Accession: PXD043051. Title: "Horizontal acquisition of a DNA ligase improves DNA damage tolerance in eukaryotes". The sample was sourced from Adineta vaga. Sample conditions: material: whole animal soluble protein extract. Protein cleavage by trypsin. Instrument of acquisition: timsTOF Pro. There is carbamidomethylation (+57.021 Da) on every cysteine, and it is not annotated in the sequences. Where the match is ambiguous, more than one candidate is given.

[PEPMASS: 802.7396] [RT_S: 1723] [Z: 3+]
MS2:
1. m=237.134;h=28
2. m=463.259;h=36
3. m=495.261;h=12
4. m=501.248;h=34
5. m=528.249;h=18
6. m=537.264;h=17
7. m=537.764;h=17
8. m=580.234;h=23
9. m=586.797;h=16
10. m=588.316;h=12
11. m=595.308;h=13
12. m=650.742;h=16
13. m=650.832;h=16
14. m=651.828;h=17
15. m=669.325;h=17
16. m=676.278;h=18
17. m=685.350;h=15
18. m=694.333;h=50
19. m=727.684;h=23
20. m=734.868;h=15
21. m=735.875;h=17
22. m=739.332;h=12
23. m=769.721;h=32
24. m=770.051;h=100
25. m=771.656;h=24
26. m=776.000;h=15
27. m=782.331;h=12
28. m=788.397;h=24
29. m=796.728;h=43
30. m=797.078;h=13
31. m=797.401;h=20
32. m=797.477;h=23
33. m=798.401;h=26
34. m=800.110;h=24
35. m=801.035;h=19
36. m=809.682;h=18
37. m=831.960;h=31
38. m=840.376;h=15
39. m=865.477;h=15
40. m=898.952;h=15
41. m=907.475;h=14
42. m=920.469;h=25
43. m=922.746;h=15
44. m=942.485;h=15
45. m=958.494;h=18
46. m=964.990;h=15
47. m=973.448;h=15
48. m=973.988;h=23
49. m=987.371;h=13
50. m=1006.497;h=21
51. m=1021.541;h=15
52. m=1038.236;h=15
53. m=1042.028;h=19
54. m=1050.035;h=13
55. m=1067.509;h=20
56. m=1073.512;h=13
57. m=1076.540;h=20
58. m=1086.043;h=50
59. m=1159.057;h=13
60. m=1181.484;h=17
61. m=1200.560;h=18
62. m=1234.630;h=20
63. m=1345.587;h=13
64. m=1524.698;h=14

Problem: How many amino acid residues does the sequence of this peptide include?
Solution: The peptide is 22 residues long.

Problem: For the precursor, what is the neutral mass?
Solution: Result 2405.197 Da; calc: (m/z − 1.00728) × 3.

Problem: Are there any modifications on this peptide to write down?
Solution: No modifications to list.

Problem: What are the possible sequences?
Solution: VHSAQAENVHVQSVVQTETQSK
Confidence: 0.99
Lower-ranked matches: -

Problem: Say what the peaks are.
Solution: 694.333 [b13++]; 796.728 [precursor-H2O+++]; 463.259 [y4]; 769.721 [y21+++]; 237.134 [b2]; 920.469 [y8]; 1006.497 [y18++]; 1076.540 [y20-H2O++]; 1234.630 [y11]; 1042.028 [y19++]; 528.249 [b10-H2O++]; 735.875 [y13++]; 537.764 [b10++ iso1]; 537.264 [b10++]; 650.832 [b12++]; 586.797 [b11++]; 898.952 [b17-H2O++]; 734.868 [b14-H2O++]; 942.485 [y17++]; 797.078 [precursor-NH3+++]; 1073.512 [b10]